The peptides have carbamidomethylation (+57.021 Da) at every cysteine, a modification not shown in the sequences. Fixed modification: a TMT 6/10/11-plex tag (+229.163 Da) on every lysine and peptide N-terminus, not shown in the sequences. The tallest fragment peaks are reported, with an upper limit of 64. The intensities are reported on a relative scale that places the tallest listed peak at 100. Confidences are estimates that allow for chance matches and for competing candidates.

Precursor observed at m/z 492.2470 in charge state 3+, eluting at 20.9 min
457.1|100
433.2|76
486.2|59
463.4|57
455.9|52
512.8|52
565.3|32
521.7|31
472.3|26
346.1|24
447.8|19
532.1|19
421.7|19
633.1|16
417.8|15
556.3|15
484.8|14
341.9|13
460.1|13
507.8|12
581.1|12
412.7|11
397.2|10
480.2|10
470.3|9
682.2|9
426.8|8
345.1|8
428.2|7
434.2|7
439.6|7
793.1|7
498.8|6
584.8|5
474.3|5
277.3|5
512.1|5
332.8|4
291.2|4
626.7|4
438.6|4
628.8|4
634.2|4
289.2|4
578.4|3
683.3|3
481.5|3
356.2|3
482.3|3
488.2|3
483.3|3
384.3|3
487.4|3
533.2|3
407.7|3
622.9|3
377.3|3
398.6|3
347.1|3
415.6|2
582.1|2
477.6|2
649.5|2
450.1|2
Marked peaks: y3 +GGR (289.2) | y4 +G (346.1) | y5 +S (433.2) | y6 +V (532.1) | y7 +T (633.1) | y8 +C (793.1) | y8^2 (397.2) | y9^2 +T (447.8) | b3 +HDV (581.1) | b4 +T (682.2) | b4^2 (341.9) | b5^2 +C (421.7) | b6^2 +T (472.3) | b7^2 +V (521.7) | b8^2 +S (565.3) | b6-H2O^2 (463.4) | b7-H2O^2 (512.8) | b8-H2O^2 (556.3) | prec-H2O^3 (486.2) | y5+i (434.2) | y6+i (533.2) | b3+i (582.1) | y7+i (634.2) | b4+i (683.3)
Sequence: HDVTCTVSGGGR
Conf.: 0.99
Molecular formula: C56[13C]4H100N19[15N]O21S | Monoisotopic mass: 1473.7197 Da | Mass error: -0.4 ppm | Observed mass: 1473.719 Da

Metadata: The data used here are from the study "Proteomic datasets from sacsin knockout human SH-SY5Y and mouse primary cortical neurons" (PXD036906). Derived from Mus musculus. The protease used was trypsin. Peptide fragmentation: CID. Fragments were measured at unit resolution, so match them within 0.5 m/z.